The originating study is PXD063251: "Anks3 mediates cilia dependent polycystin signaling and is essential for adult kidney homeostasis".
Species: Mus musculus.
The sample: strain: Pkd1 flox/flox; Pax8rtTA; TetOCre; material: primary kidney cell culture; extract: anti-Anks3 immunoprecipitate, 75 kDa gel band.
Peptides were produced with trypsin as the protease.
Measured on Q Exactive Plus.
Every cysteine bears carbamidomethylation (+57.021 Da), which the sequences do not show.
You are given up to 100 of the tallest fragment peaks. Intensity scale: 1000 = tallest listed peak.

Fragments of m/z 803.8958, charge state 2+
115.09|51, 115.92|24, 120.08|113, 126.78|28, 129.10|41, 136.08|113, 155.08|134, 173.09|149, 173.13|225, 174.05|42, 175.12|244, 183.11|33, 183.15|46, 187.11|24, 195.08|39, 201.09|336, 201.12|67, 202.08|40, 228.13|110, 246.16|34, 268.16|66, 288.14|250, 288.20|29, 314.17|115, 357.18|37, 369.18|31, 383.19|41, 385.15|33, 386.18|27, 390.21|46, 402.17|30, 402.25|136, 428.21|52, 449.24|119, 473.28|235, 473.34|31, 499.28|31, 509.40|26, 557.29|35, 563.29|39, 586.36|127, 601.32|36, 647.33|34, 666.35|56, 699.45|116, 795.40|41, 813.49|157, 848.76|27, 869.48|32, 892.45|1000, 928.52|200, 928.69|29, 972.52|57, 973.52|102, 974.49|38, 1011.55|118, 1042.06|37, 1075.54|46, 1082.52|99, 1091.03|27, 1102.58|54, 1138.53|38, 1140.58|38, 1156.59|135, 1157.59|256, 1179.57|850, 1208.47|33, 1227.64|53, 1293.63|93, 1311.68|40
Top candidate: AELNPW(kyn)PEYINTR
Match confidence: high
PTMs: oxidation to kynurenine on W6 | Precursor mass error: -1.0 ppm | Intensity explained: 50% | Backbone bonds with an ion: 9 of 12 | Neutral mass: 1605.777 Da | Residues whose order the peaks leave open: A1-E2, Y9-I10, N11-T12
Labelled peaks: 136.08 immonium Y; 173.09 a2; 175.12 y1; 201.09 b2; 228.13 internal LN; 288.14 internal PW(kyn); 314.17 b3; 357.18 internal ELN; 390.21 y3; 402.17 internal NPW(kyn); 428.21 b4; 666.35 y5; 795.40 y6; 892.45 y7; 1082.52 y8; 1179.57 y9; 1293.63 y10